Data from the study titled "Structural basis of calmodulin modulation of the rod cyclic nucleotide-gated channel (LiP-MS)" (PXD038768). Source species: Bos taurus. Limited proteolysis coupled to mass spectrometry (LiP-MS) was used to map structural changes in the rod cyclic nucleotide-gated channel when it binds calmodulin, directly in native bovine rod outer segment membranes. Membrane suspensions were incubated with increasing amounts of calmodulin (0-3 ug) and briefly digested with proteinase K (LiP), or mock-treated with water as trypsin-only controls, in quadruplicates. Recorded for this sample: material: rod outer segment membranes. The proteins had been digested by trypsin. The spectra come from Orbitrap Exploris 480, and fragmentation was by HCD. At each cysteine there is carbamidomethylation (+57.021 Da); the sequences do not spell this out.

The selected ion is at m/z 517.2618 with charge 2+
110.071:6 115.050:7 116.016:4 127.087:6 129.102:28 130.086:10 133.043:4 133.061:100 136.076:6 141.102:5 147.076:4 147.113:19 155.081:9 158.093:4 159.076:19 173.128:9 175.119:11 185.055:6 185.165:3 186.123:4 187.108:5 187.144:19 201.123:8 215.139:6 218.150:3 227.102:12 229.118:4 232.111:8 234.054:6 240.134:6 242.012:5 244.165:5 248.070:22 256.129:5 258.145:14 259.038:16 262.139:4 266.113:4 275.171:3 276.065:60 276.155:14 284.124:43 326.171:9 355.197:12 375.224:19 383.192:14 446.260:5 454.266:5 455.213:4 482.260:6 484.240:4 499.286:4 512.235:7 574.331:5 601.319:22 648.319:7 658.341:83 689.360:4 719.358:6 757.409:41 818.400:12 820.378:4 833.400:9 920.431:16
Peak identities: y1-H2O (129.102); y1-NH3 (130.086); y1 (147.113); a2 (173.128); b2 (201.123); y2 (262.139); y3 (375.224); y4 (446.260); y6 (648.319); y7 (719.358); y8 (833.400); y9 (920.431)
Peptide candidates:
- ISNASDALDK (probable)
PTMs: none
Molecular formula: C42H72N12O18
Calculated mass: 1032.5088 Da
Cleavages seen: 8 of 9
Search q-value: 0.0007
Neutral mass: 1032.509 Da